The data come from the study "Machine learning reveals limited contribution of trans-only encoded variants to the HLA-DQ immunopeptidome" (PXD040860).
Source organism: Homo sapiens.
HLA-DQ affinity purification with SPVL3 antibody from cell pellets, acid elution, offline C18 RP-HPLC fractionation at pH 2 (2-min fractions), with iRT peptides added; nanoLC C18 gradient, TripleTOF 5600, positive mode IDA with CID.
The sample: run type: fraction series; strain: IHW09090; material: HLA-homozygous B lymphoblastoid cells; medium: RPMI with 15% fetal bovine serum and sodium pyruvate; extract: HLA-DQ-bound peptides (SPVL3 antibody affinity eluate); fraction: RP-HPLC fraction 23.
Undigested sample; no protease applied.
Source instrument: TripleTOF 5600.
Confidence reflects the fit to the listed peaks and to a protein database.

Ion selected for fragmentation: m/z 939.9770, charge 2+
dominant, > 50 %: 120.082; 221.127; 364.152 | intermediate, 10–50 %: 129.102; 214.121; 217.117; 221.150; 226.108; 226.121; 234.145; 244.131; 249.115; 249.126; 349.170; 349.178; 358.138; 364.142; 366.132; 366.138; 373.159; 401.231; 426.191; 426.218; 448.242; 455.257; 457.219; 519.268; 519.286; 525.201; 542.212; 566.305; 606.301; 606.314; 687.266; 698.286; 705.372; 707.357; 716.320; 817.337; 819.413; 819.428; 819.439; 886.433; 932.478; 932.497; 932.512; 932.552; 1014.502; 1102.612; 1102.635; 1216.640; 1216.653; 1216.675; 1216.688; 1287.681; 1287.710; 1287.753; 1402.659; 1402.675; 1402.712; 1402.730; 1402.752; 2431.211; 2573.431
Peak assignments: 234.145 y2 +KS | 349.170 y3 +D | 448.242 y4 +V | 519.286 y5 +A | 606.314 y6 +S | 705.372 y7 +V | 819.428 y8 +N | 932.512 y9 +L | 1102.612 y11 +GI | 1216.653 y12 +N | 1287.681 y13 +A | 1402.712 y14 +D | 249.126 b2 +TF | 364.152 b3 +D | 217.117 y2-NH3 | 817.337 b8-NH3 | 221.127 a2 | 358.138 DANG internal | 120.082 F immonium
Peptide: TFDIDANGILNVSAVDKS (confidence 99%)
Modifications: none
Chemical formula: C81H131N21O30
Monoisotopic mass: 1877.9371 Da
Matched intensity: 41%
Backbone bonds with an ion: 14 of 17
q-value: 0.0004
Measured neutral mass: 1877.939 Da